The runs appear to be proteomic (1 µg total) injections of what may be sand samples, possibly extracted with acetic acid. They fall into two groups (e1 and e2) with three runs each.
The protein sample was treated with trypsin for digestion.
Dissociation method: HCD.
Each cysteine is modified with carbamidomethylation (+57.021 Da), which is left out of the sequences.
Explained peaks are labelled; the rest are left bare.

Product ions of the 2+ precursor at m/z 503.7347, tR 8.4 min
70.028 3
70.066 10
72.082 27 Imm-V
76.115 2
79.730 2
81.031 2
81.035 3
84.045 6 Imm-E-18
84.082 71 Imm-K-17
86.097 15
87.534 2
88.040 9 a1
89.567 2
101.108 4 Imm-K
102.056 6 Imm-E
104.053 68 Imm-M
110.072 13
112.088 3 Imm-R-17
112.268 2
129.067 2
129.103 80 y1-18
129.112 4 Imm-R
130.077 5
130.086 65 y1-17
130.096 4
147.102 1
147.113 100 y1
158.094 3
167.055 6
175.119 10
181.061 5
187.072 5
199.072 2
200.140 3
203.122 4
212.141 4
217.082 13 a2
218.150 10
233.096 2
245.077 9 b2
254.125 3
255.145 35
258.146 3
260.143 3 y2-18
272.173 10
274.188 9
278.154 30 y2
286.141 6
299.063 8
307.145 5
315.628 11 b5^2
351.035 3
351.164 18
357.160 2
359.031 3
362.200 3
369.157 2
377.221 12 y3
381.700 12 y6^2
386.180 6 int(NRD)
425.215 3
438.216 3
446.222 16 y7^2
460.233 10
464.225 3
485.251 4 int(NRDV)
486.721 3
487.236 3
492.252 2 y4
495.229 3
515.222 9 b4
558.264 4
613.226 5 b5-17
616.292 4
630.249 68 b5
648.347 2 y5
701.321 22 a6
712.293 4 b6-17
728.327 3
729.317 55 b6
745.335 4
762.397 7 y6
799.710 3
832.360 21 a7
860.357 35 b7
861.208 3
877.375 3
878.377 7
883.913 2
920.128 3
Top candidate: DENRDVMK
ID confidence: almost certain
Modifications: none
Chemical formula: C39H67N13O16S
Precursor mass error: -0.1 ppm
Matched intensity: 73%
Bond coverage: 7 of 7
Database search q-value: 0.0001
Neutral mass: 1005.455 Da
Residues the ladder does not order: none